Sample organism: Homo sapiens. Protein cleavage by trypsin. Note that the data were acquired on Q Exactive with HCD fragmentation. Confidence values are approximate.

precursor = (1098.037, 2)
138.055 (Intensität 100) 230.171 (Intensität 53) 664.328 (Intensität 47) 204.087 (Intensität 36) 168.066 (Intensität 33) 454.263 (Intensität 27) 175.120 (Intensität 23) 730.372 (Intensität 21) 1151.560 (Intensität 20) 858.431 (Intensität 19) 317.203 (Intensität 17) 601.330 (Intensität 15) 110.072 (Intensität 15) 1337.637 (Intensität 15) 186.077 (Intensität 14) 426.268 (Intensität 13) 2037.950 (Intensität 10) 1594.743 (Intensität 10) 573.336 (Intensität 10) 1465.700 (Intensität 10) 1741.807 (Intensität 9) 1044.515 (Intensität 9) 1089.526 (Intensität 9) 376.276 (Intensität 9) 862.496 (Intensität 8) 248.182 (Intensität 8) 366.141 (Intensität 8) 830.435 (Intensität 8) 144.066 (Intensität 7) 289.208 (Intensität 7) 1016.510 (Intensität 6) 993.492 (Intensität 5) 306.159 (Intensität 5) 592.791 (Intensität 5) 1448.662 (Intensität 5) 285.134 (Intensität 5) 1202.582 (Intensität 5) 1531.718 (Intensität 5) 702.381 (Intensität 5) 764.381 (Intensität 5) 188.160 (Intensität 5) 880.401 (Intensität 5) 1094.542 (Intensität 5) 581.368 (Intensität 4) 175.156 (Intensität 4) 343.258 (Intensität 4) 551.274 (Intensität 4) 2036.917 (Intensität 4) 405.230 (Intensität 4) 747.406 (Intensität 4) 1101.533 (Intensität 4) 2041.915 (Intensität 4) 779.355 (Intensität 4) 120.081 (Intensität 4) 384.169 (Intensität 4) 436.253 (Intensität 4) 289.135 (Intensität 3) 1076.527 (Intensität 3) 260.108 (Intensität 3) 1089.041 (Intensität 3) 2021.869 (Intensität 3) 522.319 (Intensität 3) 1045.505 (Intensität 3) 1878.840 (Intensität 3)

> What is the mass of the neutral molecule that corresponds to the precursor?
The neutral mass is 2194.059 Da, from (m/z − 1.00728) × 2.

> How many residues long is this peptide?
It contains 16 residues.

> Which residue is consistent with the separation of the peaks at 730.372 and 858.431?
They sit 128.059 apart, and that matches glutamine (Q) (residue mass 128.059).

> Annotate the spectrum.
| m/z | ion |
|---|---|
| 175.120 | y1 +R |
| 306.159 | y2 +M |
| 405.230 | y3 +V |
| 664.328 | y5 +C[Carbamidomethyl]V |
| 779.355 | y6 +D |
| 880.401 | y7 +T |
| 993.492 | y8 +L |
| 1094.542 | y9 +T |
| 1151.560 | y10 +G |
| 1337.637 | y11 +W |
| 1465.700 | y12 +Q |
| 1594.743 | y13 +E |
| 1741.807 | y14 +F |
| 1878.840 | y15 +H |
| 317.203 | b1 +[TMT6plex]-S |
| 454.263 | b2 +H |
| 601.330 | b3 +F |
| 730.372 | b4 +E |
| 858.431 | b5 +Q |
| 1044.515 | b6 +W |
| 1101.533 | b7 +G |
| 1202.582 | b8 +T |
| 1531.718 | b11 +LTD |
| 289.135 | y2-NH3 |
| 1076.527 | y9-H2O |
| 1448.662 | y12-NH3 |
| 436.253 | b2-H2O |
| 592.791 | b8-H2O++ |
| 289.208 | a1 |
| 426.268 | a2 |
| 573.336 | a3 |
| 702.381 | a4 |
| 830.435 | a5 |
| 1016.510 | a6 |
| 1089.041 | prec-H2O++ |
| 1089.526 | prec-NH3++ |
| 260.108 | internal-C[Carbamidomethyl]V |
| 285.134 | internal-HF |
| 110.072 | imm H |
| 120.081 | imm F |
| 230.171 | cleaved tag |

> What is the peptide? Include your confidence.
[TMT6plex]-SHFEQWGTLTDC[Carbamidomethyl]VVMR - confident

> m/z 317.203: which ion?
m/z 317.203: b1, the first residue (S), charge 1+.

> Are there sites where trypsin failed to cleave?
None were missed.